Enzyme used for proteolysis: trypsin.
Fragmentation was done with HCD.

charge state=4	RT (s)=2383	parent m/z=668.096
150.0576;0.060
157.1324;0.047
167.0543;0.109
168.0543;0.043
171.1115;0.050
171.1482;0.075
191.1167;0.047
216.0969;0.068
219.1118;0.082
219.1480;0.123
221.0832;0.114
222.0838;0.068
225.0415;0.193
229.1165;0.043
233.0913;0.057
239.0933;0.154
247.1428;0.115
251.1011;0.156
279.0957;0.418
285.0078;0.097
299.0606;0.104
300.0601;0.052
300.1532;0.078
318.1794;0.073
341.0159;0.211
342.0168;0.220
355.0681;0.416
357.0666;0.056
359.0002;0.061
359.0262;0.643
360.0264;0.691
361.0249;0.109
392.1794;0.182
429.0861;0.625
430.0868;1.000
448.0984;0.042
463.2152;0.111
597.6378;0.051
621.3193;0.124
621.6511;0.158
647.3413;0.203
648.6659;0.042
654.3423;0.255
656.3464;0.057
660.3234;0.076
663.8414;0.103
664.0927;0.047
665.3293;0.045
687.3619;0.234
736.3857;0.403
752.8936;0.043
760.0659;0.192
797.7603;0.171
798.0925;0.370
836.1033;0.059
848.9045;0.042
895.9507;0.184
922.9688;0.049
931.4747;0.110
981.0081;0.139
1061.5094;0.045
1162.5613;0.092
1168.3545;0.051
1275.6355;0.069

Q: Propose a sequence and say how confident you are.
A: YDLAFVVASQATKLTYNHGGITGSR, 99%

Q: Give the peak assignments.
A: 279.0957: b2, 736.3857: y21+++, 798.0925: y23+++ iso1, 654.3423: y19+++, 687.3619: y20+++, 647.3413: y7, 760.0659: y22+++, 895.9507: y17++, 392.1794: b3, 797.7603: y23+++, 621.6511: y18+++ iso1, 251.1011: a2, 981.0081: y19++, 621.3193: y18+++, 463.2152: b4, 931.4747: y18++, 663.8414: prec-NH3++++, 1162.5613: y11, 300.1532: y9+++, 318.1794: internal AFV, 1275.6355: y12, 836.1033: y24+++, 597.6378: y17+++, 922.9688: y18-NH3++, 664.0927: prec-NH3++++ iso1, 1061.5094: y10, 752.8936: y14++

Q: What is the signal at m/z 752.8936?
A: The peak at m/z 752.8936 belongs to y14++, i.e. the last 14 residues (TKLTYNHGGITGSR), charge 2+.

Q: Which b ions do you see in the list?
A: b2, b3 and b4.

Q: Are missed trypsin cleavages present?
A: n = 1; after K13.